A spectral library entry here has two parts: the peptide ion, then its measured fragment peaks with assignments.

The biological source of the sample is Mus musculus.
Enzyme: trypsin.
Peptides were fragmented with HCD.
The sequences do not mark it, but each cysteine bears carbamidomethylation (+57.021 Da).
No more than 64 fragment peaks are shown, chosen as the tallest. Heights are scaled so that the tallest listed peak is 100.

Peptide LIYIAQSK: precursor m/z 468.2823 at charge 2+
1) 129.102=6 = y1-H2O
2) 130.086=6 = y1-NH3
3) 136.075=18 = Y immonium
4) 147.113=10 = y1
5) 173.444=24
6) 180.233=4
7) 199.181=100 = a2
8) 200.102=5 = int AQ
9) 216.135=5 = y2-H2O
10) 227.176=27 = b2
11) 234.145=15 = y2
12) 235.107=13
13) 244.166=16
14) 249.160=13 = int IY-CO
15) 277.157=7 = int IY
16) 292.130=26
17) 304.786=5
18) 305.182=39
19) 363.166=13
20) 405.214=19
21) 409.293=10
22) 415.230=17 = y4-H2O
23) 416.214=23 = y4-NH3
24) 433.244=23 = y4
25) 450.204=5
26) 476.251=8 = int YIAQ
27) 543.800=5
28) 564.264=5
29) 596.305=69
30) 675.380=7
31) 691.376=7 = y6-H2O
32) 709.390=81 = y6
33) 822.468=26 = y7
Match probability: 95%

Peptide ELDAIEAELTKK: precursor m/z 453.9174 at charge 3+
1) 120.073=6
2) 120.081=81
3) 123.635=6
4) 123.883=5
5) 129.102=22 = y1-H2O
6) 130.086=14 = y1-NH3
7) 131.676=5
8) 135.833=5
9) 136.076=8
10) 140.665=5
11) 140.750=5
12) 145.061=8
13) 147.113=19 = y1
14) 150.022=5
15) 155.081=5
16) 157.133=19
17) 159.076=10
18) 173.424=8
19) 173.441=100
20) 175.118=9
21) 183.075=6
22) 187.071=14
23) 197.129=55
24) 201.999=11
25) 215.139=25 = a2
26) 217.095=7
27) 225.123=25 = b2-H2O
28) 230.148=11
29) 233.166=9
30) 234.124=6
31) 243.134=12 = b2
32) 254.978=14
33) 272.005=47
34) 274.117=8
35) 292.131=7
36) 305.096=7
37) 311.171=12
38) 317.993=7
39) 329.182=10
40) 331.659=6
41) 340.149=19 = b3-H2O
42) 345.003=9
43) 347.230=25
44) 376.255=16 = y3
45) 400.731=9 = y7-H2O++
46) 457.277=19
47) 458.264=31
48) 466.276=8 = y8++
49) 475.287=17
50) 489.340=8 = y4
51) 530.333=16
52) 588.373=41
53) 618.382=12 = y5
54) 631.378=12
55) 641.343=10
56) 645.361=16
57) 689.420=40 = y6
58) 735.446=14
59) 788.409=12
60) 800.455=18 = y7-H2O
61) 802.424=9
62) 818.466=51 = y7
63) 941.499=7
Match probability: 99%

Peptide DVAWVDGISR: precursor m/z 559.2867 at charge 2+
1) 120.080=17
2) 123.087=5
3) 129.102=6
4) 132.065=11
5) 133.086=21
6) 155.071=6
7) 155.736=5
8) 159.091=25 = W immonium
9) 173.081=9
10) 173.195=5
11) 173.424=7
12) 173.438=100
13) 175.118=9 = y1
14) 177.113=6
15) 187.108=50 = a2
16) 215.103=25 = b2
17) 230.130=9 = int AW-CO
18) 235.106=9
19) 245.149=19
20) 258.123=11 = int AW
21) 263.103=10
22) 286.138=7 = b3
23) 352.190=6
24) 418.230=9
25) 432.258=34 = y4
26) 432.316=6
27) 531.326=8
28) 543.303=12
29) 547.285=27 = y5
30) 618.326=9
31) 645.359=16
32) 646.354=53 = y6
33) 682.385=14
34) 733.359=10
35) 758.439=13
36) 832.435=28 = y7
37) 846.434=26
38) 903.470=34 = y8
39) 972.551=11
Match probability: 99%